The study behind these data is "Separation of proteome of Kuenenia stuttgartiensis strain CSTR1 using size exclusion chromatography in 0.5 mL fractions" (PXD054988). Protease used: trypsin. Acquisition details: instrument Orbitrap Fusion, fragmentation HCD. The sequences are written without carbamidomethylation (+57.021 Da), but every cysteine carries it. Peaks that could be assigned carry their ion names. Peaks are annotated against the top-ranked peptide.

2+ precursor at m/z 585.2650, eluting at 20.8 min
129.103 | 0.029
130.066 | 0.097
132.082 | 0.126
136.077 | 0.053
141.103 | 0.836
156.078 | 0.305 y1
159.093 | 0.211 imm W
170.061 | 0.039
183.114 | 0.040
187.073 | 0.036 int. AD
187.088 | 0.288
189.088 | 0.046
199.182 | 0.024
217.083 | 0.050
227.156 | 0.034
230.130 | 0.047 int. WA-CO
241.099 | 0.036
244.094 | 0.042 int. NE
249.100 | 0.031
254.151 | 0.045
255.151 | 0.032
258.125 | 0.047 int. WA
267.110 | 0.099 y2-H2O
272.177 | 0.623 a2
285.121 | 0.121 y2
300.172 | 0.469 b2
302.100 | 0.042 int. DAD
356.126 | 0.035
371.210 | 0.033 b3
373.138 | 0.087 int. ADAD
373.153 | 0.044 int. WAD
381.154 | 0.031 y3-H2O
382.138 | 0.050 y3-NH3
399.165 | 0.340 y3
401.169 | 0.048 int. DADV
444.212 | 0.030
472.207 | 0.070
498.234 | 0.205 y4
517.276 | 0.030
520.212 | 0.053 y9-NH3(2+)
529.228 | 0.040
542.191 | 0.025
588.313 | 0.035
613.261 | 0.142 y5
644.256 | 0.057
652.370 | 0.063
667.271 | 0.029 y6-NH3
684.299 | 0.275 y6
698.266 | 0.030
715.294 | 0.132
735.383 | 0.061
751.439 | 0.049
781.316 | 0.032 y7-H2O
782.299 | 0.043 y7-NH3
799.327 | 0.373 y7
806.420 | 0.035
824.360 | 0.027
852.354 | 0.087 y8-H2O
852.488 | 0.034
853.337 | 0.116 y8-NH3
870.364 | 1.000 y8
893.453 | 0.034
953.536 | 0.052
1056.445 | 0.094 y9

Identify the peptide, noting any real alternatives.
LWADADVNEH, 99%

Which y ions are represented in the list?
y1, y2, y3, y4, y5, y6, y7, y8 and y9.

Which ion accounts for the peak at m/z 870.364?
m/z 870.364: y8, the last 8 residues (ADADVNEH), charge 1+.

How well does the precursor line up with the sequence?
m/z calculated: 585.2647. Resulting error: +0.5 ppm.